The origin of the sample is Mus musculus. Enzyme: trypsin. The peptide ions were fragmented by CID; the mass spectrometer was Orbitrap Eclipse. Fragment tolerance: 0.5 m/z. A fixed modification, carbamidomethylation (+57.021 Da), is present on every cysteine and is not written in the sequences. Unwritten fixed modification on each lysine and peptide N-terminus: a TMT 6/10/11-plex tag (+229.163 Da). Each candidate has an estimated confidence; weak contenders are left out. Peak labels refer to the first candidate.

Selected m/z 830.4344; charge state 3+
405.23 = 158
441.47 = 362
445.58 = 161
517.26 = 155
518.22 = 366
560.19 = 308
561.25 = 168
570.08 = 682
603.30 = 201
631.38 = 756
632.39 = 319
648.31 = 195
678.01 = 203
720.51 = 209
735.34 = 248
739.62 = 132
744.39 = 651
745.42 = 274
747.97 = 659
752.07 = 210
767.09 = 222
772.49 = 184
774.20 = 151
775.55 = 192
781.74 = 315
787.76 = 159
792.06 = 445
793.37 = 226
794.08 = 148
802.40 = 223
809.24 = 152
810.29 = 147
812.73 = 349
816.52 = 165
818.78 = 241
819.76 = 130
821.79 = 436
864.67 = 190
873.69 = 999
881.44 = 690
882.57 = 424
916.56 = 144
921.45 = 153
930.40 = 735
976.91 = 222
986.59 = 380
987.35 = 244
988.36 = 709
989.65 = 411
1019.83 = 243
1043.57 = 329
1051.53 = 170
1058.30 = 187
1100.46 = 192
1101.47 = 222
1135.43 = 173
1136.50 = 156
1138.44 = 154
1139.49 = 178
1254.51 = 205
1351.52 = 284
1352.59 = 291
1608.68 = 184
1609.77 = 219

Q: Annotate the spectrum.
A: 873.69 (b15^2) | 631.38 (y5) | 930.40 (b16^2) | 988.36 (b8) | 881.44 (y7) | 570.08 (y10^2) | 747.97 (b19^3 or b13^2) | 744.39 (y6) | 792.06 (b6 or y14-18^2) | 882.57 (y7 iso1) | 986.59 (b17^2) | 518.22 (y4) | 441.47 (y7^2) | 632.39 (y5 iso1) | 781.74 (b20^3) | 1352.59 (b11 iso1) | 1351.52 (b11) | 745.42 (y6 iso1) | 735.34 (b5) | 1609.77 (b14 iso1) | 678.01 (y12^2) | 648.31 (b4) | 1608.68 (b14) | 1135.43 (b9) | 1051.53 (y9 or y19^2) | 405.23 (y3) | 1136.50 (b9 iso1) | 517.26 (b3) | 1138.44 (y10) | 921.45 (y17^2) | 774.20 (b6-18)

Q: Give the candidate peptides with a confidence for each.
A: {"TGEMSGPVFTDSGIHIILRTE": "near certain, 99%"}

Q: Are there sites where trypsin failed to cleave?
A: 1 in total, after R19.